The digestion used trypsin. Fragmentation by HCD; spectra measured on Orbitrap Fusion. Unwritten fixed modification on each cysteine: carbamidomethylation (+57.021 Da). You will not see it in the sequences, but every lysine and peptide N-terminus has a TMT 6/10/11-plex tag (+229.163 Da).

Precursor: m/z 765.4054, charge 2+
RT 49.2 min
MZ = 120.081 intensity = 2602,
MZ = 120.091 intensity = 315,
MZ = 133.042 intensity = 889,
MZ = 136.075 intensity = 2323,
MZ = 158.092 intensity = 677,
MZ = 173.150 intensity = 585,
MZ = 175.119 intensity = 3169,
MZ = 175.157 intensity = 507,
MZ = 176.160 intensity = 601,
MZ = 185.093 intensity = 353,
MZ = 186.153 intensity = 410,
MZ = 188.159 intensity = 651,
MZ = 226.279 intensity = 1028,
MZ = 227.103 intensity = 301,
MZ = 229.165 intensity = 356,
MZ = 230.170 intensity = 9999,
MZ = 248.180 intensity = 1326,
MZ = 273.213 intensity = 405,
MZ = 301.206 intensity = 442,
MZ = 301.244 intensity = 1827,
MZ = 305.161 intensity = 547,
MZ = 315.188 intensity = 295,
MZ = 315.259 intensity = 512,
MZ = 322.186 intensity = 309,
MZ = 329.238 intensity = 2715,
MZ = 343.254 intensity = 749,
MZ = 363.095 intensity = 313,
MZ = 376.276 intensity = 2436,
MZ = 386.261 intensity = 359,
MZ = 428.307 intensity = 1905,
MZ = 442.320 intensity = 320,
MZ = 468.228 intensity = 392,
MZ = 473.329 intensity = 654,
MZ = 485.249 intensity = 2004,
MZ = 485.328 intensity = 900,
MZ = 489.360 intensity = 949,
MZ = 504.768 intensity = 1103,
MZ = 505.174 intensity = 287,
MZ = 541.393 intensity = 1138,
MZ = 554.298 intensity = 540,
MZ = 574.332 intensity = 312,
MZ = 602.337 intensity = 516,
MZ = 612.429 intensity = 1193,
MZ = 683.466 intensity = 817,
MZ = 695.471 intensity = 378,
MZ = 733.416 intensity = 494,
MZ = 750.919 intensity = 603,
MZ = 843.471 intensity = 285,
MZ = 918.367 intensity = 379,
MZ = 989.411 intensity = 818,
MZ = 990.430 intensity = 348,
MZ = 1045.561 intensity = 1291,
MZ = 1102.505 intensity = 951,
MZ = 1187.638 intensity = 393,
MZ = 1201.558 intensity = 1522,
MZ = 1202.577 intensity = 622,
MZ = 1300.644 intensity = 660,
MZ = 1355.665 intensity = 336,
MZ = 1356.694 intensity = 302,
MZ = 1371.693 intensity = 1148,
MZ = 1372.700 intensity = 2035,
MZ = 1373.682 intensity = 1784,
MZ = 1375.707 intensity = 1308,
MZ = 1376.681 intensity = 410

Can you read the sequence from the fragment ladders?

The precursor has m/z 765.4054 and charge 2+, which gives a neutral mass of 1528.796 Da.

The y ions, taken from the C-terminus, build up from water plus a proton (19.018):
y1 175.119: +156.101 = R
y2 322.186: +147.067 = F
y3 485.249: +163.063 = Y
y(n) 918.367: +433.118 = a gap, left open
y(n) 989.411: +71.044 = A
y(n) 1102.505: +113.094 = L/I
y(n) 1201.558: +99.053 = V
Interval from the last y ion to the full peptide (MH+): 328.25 = V with the terminal +229.16

The b series is read from the N-terminus and starts from a proton (1.007):
b1 329.238: +328.231 = V with the terminal +229.16
b2 428.307: +99.069 = V
b3 541.393: +113.086 = L/I
b4 612.429: +71.036 = A
b5 683.466: +71.037 = A
b(n) 1045.561: +362.095 = a gap, left open
End of the b ladder to MH+ - H2O: 466.23 = a gap, left open

That gives VVLAA[362.095 Da]YFR; these steps do not settle the rest. L = Leu or Ile.

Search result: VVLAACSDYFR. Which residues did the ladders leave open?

C[Carbamidomethyl]SD weighs 362.090, for the gap of 362.095.
The peptide's calculated mass is 1528.791 Da.

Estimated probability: 99%
Peak assignments: 120.081 is imm F, 133.042 is imm C(cam), 136.075 is imm Y, 158.092 is y1-NH3, 175.119 is y1, 230.170 is whole tag, 301.244 is a1, 305.161 is y2-NH3, 322.186 is y2, 329.238 is b1, 363.095 is internal CSD, 428.307 is b2, 468.228 is y3-NH3, 485.249 is y3, 541.393 is b3, 612.429 is b4, 683.466 is b5, 918.367 is y7, 989.411 is y8, 1045.561 is b8, 1102.505 is y9, 1201.558 is y10, 1355.665 is b10